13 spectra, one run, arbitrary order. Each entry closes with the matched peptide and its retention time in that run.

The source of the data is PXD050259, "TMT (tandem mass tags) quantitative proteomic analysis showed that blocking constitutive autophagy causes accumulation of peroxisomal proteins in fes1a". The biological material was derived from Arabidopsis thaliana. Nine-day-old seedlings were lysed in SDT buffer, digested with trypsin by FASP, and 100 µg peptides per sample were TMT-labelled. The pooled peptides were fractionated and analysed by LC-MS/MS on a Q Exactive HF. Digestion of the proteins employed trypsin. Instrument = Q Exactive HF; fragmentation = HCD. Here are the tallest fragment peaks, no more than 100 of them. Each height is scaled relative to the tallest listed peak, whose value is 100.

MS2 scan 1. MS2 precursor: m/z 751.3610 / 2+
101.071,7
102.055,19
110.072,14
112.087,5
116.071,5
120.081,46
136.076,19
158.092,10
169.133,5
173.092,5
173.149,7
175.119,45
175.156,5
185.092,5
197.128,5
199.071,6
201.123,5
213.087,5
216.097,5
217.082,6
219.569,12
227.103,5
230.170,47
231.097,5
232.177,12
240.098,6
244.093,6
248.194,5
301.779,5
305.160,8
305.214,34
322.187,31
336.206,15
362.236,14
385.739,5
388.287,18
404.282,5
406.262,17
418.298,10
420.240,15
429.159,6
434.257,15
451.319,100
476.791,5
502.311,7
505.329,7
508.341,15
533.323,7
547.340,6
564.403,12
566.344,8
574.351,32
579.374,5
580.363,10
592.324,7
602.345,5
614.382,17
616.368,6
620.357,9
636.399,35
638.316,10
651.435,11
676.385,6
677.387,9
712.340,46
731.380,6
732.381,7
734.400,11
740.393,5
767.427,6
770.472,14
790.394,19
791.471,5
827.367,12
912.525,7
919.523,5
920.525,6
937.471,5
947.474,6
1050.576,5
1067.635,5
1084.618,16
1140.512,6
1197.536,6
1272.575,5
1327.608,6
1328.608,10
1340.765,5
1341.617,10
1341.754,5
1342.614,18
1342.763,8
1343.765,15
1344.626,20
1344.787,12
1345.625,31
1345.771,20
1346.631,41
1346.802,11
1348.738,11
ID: [TMTpro]-GPSEDFNEFR (0.90)
Interpreted peaks:
175.119 → y1+ +R
322.187 → y2+ +F
712.340 → y5+ +FNE
827.367 → y6+ +D
362.236 → b1+ +[TMTpro]-G
790.394 → b5+
1327.608 → b9+
158.092 → y1-NH3+
305.160 → y2-NH3+
102.055 → E immonium
112.087 → R-NH3 immonium
120.081 → F immonium
305.214 → intact tag
RT: 55.7 min

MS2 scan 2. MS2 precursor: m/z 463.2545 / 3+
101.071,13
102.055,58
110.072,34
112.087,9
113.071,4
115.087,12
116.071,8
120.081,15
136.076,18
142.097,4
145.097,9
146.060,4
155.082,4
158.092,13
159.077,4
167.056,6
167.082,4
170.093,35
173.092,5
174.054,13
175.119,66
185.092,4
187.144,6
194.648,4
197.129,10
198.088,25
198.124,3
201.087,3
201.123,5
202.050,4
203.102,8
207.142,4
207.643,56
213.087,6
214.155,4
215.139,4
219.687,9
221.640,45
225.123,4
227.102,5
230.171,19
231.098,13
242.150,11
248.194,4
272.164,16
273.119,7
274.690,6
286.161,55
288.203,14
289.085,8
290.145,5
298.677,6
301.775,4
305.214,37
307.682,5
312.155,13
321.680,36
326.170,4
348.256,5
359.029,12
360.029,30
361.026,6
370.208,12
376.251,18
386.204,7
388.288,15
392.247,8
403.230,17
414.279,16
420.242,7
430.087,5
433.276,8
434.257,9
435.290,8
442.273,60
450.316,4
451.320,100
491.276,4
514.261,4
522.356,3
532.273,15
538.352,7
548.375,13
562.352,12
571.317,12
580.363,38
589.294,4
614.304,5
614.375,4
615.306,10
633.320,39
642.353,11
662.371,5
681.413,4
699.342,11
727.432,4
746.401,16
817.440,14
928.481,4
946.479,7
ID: [TMTpro]-HEALTELDR (0.99)
Interpreted peaks:
175.119 → y1+ +R
290.145 → y2+ +D
403.230 → y3+ +L
532.273 → y4+ +E
633.320 → y5+ +T
746.401 → y6+ +L
817.440 → y7+ +A
946.479 → y8+ +E
442.273 → b1+ +[TMTpro]-H
221.640 → b1++
571.317 → b2+ +E
286.161 → b2++
642.353 → b3+ +A
321.680 → b3++
158.092 → y1-NH3+
273.119 → y2-NH3+
386.204 → y3-NH3+
514.261 → y4-H2O+
615.306 → y5-H2O+
928.481 → y8-H2O+
414.279 → a1+
102.055 → E immonium
110.072 → H immonium
112.087 → R-NH3 immonium
305.214 → intact tag
RT: 37.2 min

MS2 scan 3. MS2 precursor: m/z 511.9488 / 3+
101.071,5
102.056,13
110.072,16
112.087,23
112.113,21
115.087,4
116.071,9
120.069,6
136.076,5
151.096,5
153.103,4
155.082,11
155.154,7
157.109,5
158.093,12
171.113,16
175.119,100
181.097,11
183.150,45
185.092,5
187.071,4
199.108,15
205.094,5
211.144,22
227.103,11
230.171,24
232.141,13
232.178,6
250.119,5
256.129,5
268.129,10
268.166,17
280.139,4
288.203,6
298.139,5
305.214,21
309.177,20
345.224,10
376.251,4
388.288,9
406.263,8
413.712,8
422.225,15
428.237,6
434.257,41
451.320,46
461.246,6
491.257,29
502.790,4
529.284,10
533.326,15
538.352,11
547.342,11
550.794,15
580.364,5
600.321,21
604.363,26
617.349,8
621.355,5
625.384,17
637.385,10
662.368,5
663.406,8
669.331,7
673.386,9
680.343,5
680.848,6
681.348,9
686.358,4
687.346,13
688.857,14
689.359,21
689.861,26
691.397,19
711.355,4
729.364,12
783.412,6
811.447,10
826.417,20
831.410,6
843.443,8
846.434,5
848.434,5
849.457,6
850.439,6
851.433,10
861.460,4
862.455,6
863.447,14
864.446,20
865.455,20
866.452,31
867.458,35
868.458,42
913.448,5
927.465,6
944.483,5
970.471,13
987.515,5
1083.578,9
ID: [TMTpro]-ELGSPEATNRR (0.99)
Interpreted peaks:
175.119 → y1+ +R
617.349 → y5+
309.177 → y5++
843.443 → y7+ +PE
422.225 → y7++
550.794 → y10++ +LGS
434.257 → b1+ +[TMTpro]-E
547.342 → b2+ +L
604.363 → b3+ +G
691.397 → b4+ +S
157.109 → y1-H2O+
158.093 → y1-NH3+
428.237 → y3-NH3+
529.284 → y4-NH3+
600.321 → y5-NH3+
729.364 → y6-NH3+
826.417 → y7-NH3+
413.712 → y7-NH3++
913.448 → y8-NH3+
970.471 → y9-NH3+
673.386 → b4-H2O+
406.263 → a1+
298.139 → internal PEA
669.331 → internal PEATNR
102.056 → E immonium
112.087 → R-NH3 immonium
305.214 → intact tag
RT: 22.0 min

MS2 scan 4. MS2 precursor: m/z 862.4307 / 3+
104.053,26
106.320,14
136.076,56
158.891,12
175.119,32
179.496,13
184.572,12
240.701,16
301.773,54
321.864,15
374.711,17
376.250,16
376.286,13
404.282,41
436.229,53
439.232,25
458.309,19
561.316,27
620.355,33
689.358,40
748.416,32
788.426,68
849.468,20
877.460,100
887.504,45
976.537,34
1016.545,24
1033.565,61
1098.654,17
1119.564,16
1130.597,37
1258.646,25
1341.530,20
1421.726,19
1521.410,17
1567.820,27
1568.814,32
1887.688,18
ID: [TMTpro]-VSEQEVGMYQNEVVESQGIR (0.99)
Interpreted peaks:
175.119 → y1+ +R
689.358 → y6+
788.426 → y7+ +V
887.504 → y8+ +V
1016.545 → y9+ +E
1130.597 → y10+ +N
1258.646 → y11+ +Q
1421.726 → y12+ +Y
404.282 → b1+ +[TMTpro]-V
620.355 → b3+ +SE
748.416 → b4+ +Q
877.460 → b5+ +E
976.537 → b6+ +V
1033.565 → b7+ +G
376.286 → a1+
849.468 → a5+
104.053 → M immonium
136.076 → Y immonium
RT: 67.9 min

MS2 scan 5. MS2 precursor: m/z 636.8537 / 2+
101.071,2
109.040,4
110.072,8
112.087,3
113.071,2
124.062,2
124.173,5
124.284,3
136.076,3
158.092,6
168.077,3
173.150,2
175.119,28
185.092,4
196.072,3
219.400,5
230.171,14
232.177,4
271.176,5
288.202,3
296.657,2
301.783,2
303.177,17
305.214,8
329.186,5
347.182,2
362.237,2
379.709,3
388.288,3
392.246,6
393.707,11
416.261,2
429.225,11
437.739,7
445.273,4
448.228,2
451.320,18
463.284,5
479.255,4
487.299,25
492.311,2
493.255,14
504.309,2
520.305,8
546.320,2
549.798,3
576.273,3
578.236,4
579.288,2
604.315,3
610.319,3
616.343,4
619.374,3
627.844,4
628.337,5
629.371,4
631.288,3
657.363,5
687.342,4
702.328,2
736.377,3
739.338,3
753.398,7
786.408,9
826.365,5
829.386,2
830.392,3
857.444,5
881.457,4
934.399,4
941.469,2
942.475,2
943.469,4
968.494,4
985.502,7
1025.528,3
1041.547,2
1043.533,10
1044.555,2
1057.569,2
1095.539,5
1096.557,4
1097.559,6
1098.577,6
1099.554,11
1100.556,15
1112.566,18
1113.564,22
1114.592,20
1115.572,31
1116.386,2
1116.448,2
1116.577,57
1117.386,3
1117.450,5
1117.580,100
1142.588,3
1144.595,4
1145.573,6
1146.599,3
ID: [TMTpro]-SQHEAQIR (0.99)
Interpreted peaks:
175.119 → y1+ +R
288.202 → y2+ +I
416.261 → y3+ +Q
487.299 → y4+ +A
616.343 → y5+ +E
753.398 → y6+ +H
881.457 → y7+ +Q
392.246 → b1+ +[TMTpro]-S
520.305 → b2+ +Q
657.363 → b3+ +H
786.408 → b4+ +E
393.707 → b4++
857.444 → b5+ +A
429.225 → b5++
985.502 → b6+ +Q
493.255 → b6++
1098.577 → b7+ +I
549.798 → b7++
158.092 → y1-NH3+
271.176 → y2-NH3+
736.377 → y6-NH3+
492.311 → a2+
629.371 → a3+
627.844 → precursor-H2O++
628.337 → precursor-NH3++
101.071 → Q immonium
110.072 → H immonium
112.087 → R-NH3 immonium
305.214 → intact tag
RT: 13.1 min

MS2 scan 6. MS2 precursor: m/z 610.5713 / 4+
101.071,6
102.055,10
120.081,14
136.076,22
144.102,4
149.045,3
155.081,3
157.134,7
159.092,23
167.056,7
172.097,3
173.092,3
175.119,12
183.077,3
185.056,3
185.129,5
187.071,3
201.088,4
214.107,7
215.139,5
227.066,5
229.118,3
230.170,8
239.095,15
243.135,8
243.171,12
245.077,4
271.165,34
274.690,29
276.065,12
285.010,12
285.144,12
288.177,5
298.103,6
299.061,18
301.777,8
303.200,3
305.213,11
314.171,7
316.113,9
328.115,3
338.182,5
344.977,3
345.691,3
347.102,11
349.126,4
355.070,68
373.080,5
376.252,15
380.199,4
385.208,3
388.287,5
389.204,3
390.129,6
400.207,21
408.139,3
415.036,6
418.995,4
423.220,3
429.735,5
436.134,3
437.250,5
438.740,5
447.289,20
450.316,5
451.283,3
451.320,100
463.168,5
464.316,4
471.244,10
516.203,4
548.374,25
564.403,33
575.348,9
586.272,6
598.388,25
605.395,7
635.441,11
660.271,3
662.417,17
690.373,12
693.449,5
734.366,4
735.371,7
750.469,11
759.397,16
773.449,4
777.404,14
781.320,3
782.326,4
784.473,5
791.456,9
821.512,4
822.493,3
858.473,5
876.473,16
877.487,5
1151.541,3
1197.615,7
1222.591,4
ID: [TMTpro]-AAQDSVC[Carbamidomethyl]DAIEAIEGGPK[TMTpro] (0.99)
Interpreted peaks:
451.320 → y1+ +K[TMTpro]
548.374 → y2+ +P
274.690 → y2++
605.395 → y3+ +G
303.200 → y3++
662.417 → y4+ +G
791.456 → y5+ +E
376.252 → b1+ +[TMTpro]-A
447.289 → b2+ +A
575.348 → b3+ +Q
690.373 → b4+ +D
777.404 → b5+ +S
876.473 → b6+ +V
1151.541 → b8+ +C[Carbamidomethyl]D
773.449 → y5-H2O+
759.397 → b5-H2O+
314.171 → internal AIE
347.102 → internal C[Carbamidomethyl]DA
385.208 → internal AIEA
101.071 → Q immonium
102.055 → E immonium
305.213 → intact tag
RT: 77.6 min

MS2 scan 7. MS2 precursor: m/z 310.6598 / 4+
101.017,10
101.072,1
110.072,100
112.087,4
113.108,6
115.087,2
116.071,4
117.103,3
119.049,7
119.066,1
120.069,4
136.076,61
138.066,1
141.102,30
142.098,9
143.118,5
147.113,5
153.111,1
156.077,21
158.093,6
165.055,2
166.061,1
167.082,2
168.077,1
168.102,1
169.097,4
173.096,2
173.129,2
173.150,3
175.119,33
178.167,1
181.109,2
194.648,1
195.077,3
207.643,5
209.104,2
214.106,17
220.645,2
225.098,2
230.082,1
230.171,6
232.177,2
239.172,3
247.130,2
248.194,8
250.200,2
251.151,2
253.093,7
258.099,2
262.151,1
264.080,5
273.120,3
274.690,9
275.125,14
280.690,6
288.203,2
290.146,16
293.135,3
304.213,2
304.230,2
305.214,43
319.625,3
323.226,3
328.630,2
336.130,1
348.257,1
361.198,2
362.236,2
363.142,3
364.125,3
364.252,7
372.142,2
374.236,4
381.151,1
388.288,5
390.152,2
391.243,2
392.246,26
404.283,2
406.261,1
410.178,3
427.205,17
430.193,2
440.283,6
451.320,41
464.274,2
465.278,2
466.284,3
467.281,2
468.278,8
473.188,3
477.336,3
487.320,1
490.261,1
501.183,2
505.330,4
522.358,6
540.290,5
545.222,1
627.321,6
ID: [TMTpro]-YVQDHHH (0.98)
Interpreted peaks:
156.077 → y1+ +H
293.135 → y2+ +H
430.193 → y3+ +H
545.222 → y4+ +D
225.098 → y5+++ +Q
468.278 → b1+ +[TMTpro]-Y
138.066 → y1-H2O+
275.125 → y2-H2O+
328.630 → y5-NH3++
440.283 → a1+
381.151 → internal QDH
390.152 → internal DHH
101.072 → Q immonium
110.072 → H immonium
136.076 → Y immonium
305.214 → intact tag
RT: 12.6 min

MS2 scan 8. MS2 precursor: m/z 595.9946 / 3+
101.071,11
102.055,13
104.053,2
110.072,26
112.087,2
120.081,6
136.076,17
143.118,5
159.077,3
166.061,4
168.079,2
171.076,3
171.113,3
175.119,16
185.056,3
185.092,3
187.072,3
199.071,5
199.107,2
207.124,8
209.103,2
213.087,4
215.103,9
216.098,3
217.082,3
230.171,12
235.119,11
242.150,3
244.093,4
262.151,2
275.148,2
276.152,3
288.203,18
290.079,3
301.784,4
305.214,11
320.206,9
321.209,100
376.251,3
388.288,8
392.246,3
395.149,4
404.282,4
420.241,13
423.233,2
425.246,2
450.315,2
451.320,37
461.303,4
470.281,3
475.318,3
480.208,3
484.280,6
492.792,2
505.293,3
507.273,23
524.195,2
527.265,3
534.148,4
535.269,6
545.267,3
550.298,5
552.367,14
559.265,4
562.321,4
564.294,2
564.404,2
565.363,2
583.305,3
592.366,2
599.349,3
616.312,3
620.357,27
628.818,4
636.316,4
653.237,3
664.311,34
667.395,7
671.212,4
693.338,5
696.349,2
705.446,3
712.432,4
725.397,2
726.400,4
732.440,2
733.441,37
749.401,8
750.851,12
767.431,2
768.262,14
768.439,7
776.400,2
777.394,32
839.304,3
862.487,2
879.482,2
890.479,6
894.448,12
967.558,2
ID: [TMTpro]-DDELLQTDTK[TMTpro] (0.99)
Interpreted peaks:
451.320 → y1+ +K[TMTpro]
552.367 → y2+ +T
667.395 → y3+ +D
768.439 → y4+ +T
505.293 → y6++ +LQ
420.241 → b1+ +[TMTpro]-D
535.269 → b2+ +D
664.311 → b3+ +E
777.394 → b4+ +L
890.479 → b5+ +L
879.482 → y5-NH3+
392.246 → a1+
507.273 → a2+
636.316 → a3+
749.401 → a4+
862.487 → a5+
484.280 → internal ELLQ
101.071 → Q immonium
102.055 → E immonium
305.214 → intact tag
RT: 53.7 min

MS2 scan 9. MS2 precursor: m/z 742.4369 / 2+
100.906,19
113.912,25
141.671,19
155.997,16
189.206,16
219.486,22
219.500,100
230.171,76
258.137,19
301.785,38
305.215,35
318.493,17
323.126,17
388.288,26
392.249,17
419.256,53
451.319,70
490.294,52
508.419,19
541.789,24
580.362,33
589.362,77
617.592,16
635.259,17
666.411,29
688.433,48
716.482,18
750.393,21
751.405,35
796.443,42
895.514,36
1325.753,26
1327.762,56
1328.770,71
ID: [TMTpro]-NAVVSEEK[TMTpro] (0.99)
Interpreted peaks:
451.319 → y1+ +K[TMTpro]
580.362 → y2+ +E
796.443 → y4+ +SE
419.256 → b1+ +[TMTpro]-N
490.294 → b2+ +A
589.362 → b3+ +V
688.433 → b4+ +V
305.215 → intact tag
RT: 35.7 min

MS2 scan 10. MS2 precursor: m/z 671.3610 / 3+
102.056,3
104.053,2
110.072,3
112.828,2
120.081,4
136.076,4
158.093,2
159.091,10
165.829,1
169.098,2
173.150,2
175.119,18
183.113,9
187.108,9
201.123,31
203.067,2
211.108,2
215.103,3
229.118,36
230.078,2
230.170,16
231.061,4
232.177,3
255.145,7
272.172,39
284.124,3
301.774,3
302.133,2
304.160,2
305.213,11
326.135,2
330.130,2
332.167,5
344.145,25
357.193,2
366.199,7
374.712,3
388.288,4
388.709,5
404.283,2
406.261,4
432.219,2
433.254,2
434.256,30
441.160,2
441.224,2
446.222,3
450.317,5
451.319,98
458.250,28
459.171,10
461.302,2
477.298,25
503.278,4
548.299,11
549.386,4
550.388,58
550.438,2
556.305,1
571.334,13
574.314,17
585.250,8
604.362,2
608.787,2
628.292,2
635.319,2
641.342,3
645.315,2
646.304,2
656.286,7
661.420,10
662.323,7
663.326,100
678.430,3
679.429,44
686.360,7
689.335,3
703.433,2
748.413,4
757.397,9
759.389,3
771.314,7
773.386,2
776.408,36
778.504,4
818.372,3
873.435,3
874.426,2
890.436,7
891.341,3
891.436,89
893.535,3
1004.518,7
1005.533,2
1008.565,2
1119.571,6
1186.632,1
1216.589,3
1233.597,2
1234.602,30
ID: [TMTpro]-ENDIDLDDVEVK[TMTpro] (0.99)
Interpreted peaks:
451.319 → y1+ +K[TMTpro]
550.388 → y2+ +V
679.429 → y3+ +E
778.504 → y4+ +V
434.256 → b1+ +[TMTpro]-E
548.299 → b2+ +N
663.326 → b3+ +D
776.408 → b4+ +I
891.436 → b5+ +D
1004.518 → b6+ +L
661.420 → y3-H2O+
645.315 → b3-H2O+
646.304 → b3-NH3+
759.389 → b4-NH3+
406.261 → a1+
748.413 → a4+
187.108 → internal DV-CO
201.123 → internal DI-CO
203.067 → internal DD-CO
215.103 → internal DV
229.118 → internal DI
230.078 → internal ND
231.061 → internal DD
330.130 → internal DDV
344.145 → internal DID
459.171 → internal DLDD
102.056 → E immonium
305.213 → intact tag
RT: 67.8 min

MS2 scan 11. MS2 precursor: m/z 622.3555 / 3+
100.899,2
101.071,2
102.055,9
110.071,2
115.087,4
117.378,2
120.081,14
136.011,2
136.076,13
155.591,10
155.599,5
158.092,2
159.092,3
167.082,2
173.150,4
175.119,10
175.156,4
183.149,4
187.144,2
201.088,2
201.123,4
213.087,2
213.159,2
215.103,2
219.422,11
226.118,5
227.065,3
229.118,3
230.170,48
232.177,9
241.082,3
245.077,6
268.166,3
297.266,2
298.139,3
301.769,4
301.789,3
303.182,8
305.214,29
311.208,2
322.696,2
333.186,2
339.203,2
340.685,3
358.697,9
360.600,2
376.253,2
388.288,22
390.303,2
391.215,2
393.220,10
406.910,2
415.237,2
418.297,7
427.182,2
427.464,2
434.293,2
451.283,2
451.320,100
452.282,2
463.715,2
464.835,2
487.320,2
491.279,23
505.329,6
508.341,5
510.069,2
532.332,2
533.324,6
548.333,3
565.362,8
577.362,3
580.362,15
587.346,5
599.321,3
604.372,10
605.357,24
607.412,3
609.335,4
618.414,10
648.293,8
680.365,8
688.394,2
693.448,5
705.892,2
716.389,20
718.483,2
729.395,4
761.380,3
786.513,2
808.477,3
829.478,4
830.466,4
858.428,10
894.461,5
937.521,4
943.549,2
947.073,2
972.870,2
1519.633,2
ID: [TMTpro]-ADPQLVEDLEK[TMTpro] (0.99)
Interpreted peaks:
451.320 → y1+ +K[TMTpro]
580.362 → y2+ +E
693.448 → y3+ +L
808.477 → y4+ +D
937.521 → y5+ +E
376.253 → b1+ +[TMTpro]-A
491.279 → b2+ +D
716.389 → b4+ +PQ
829.478 → b5+ +L
434.293 → y1-NH3+
688.394 → a4+
339.203 → internal PQL
101.071 → Q immonium
102.055 → E immonium
305.214 → intact tag
RT: 72.4 min

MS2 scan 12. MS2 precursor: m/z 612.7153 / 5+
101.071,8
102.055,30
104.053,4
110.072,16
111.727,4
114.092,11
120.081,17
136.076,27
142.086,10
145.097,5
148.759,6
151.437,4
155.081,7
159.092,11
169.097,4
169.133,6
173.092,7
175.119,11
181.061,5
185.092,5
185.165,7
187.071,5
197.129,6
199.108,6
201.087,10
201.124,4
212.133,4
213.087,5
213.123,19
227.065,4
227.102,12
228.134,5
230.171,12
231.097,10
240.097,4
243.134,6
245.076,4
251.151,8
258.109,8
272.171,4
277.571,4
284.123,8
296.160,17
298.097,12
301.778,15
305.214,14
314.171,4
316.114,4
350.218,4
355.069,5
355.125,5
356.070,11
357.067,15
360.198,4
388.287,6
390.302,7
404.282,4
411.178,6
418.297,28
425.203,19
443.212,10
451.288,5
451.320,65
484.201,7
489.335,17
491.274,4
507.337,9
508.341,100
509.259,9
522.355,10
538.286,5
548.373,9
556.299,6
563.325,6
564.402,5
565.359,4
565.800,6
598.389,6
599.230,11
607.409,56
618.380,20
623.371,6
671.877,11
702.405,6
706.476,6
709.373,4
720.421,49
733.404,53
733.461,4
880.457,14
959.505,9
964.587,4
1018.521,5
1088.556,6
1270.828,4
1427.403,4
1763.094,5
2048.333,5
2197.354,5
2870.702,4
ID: [TMTpro]-IAEDPEEQDAESVLVLHC[Carbamidomethyl]PDGK[TMTpro] (0.99)
Interpreted peaks:
451.320 → y1+ +K[TMTpro]
508.341 → y2+ +G
623.371 → y3+ +D
720.421 → y4+ +P
880.457 → y5+ +C[Carbamidomethyl]
509.259 → y6++ +H
565.800 → y7++ +L
671.877 → y9++ +LV
418.297 → b1+ +[TMTpro]-I
489.335 → b2+ +A
618.380 → b3+ +E
733.404 → b4+ +D
959.505 → b6+ +PE
1088.556 → b7+ +E
702.405 → y4-H2O+
390.302 → a1+
316.114 → internal AED
350.218 → internal VLH
411.178 → internal LHC[Carbamidomethyl]
484.201 → internal PEEQ
599.230 → internal PEEQD
101.071 → Q immonium
102.055 → E immonium
110.072 → H immonium
305.214 → intact tag
RT: 72.7 min

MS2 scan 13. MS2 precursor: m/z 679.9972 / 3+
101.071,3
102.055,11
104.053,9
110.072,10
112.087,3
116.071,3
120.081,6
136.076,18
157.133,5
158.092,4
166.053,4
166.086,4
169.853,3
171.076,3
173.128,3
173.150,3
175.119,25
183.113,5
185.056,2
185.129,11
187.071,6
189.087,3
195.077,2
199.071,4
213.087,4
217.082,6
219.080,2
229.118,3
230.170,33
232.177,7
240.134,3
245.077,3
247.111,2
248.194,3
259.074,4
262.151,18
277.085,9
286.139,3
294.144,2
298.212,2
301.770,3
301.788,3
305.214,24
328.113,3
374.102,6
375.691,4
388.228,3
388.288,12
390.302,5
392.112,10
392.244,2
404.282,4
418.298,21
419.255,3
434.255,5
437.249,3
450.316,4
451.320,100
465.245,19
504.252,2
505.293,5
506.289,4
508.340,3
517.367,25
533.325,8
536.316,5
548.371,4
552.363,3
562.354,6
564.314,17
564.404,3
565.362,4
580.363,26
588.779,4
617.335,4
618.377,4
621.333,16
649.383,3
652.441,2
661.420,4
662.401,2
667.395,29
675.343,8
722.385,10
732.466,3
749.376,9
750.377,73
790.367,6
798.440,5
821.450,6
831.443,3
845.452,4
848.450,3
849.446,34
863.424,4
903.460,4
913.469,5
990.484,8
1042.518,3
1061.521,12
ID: [TMTpro]-C[Carbamidomethyl]VGEVM[Oxidation]EDMSEK[TMTpro] (0.99)
Interpreted peaks:
451.320 → y1+ +K[TMTpro]
580.363 → y2+ +E
667.395 → y3+ +S
798.440 → y4+ +M
913.469 → y5+ +D
465.245 → b1+ +[TMTpro]-C[Carbamidomethyl]
564.314 → b2+ +V
621.333 → b3+ +G
750.377 → b4+ +E
849.446 → b5+ +V
562.354 → y2-H2O+
649.383 → y3-H2O+
831.443 → b5-H2O+
437.249 → a1+
536.316 → a2+
722.385 → a4+
821.450 → a5+
187.071 → internal GE
189.087 → internal SE-CO
199.071 → internal SE-H2O
217.082 → internal SE
219.080 → internal MS
229.118 → internal EV
245.077 → internal ED
247.111 → internal VM[Oxidation]
259.074 → internal M[Oxidation]E-H2O
277.085 → internal M[Oxidation]E
286.139 → internal VGE
374.102 → internal M[Oxidation]ED-H2O
392.112 → internal M[Oxidation]ED
102.055 → E immonium
104.053 → M immonium
305.214 → intact tag
Apparently also in the isolation window: [TMTpro]-SGGDQNLSELDINSAGR, charge 3, m/z 679.68; its peaks: y1+ 175.119, y5+ 504.252, b3+ 506.289, y6+ 617.335, b5+ 749.376, y8+ 845.452, b6+ 863.424, y10+ 1061.521
RT: 53.0 min